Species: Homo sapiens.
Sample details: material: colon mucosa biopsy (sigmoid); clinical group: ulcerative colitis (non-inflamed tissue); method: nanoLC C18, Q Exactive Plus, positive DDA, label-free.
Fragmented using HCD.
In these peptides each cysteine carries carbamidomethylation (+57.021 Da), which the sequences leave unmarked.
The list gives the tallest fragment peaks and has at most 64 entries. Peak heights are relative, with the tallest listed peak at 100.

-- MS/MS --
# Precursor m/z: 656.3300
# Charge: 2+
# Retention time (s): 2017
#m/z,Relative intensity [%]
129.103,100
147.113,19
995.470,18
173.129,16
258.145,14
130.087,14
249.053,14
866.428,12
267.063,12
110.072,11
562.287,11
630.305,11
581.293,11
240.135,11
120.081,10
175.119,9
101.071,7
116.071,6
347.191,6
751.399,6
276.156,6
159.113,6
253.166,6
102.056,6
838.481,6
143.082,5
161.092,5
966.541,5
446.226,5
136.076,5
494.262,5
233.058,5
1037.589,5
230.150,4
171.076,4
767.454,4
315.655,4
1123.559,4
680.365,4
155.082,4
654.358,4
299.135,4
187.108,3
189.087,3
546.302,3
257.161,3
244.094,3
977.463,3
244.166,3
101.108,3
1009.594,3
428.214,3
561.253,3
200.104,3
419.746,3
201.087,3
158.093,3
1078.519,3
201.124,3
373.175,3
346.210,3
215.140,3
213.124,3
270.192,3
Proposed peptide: STKEDAVSFAEK
How sure: 0.99
Chemical formula: C56H90N14O22
Matched intensity: 57%
Taxon: Homo sapiens
Neutral mass: 1310.645 Da
Order taken from the database: S1-T2
Interpreted peaks: 147.113 (y1); 276.156 (y2); 347.191 (y3); 494.262 (y4); 581.293 (y5); 680.365 (y6); 751.399 (y7); 866.428 (y8); 995.470 (y9); 1123.559 (y10); 562.287 (y10^2+); 189.087 (b2); 446.226 (b4); 561.253 (b5); 129.103 (y1-H2O); 130.087 (y1-NH3); 258.145 (y2-H2O); 977.463 (y9-H2O); 171.076 (b2-H2O); 428.214 (b4-H2O); 161.092 (a2); 373.175 (int(KED)); 101.108 (imm(K)); 102.056 (imm(E)); 120.081 (imm(F))